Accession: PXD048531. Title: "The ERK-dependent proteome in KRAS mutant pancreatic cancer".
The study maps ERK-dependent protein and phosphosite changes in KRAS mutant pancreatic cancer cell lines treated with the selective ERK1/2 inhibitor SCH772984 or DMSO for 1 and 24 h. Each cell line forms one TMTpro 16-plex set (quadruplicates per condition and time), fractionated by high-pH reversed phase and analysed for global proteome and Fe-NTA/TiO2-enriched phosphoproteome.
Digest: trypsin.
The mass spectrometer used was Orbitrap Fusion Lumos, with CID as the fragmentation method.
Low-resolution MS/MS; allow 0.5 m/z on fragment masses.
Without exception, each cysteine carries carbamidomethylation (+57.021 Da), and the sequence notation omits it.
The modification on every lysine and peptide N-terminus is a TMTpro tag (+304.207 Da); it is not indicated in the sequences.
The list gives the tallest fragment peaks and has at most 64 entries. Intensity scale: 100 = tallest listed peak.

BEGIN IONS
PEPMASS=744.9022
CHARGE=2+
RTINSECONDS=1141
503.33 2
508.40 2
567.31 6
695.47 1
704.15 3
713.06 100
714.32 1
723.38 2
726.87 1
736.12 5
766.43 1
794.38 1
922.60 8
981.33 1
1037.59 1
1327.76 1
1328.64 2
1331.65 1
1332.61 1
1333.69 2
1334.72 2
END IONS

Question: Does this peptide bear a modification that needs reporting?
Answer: Yes, the peptide has oxidation on M1.

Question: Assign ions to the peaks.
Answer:
508.40: y2
922.60: y7
567.31: b2
766.43: b5
736.12: parent-H2O++

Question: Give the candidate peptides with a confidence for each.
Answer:
1. M(+15.99)DGAASQGK [high, 99%]

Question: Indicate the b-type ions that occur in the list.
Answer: b2 and b5.

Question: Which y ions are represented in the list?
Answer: y2 and y7.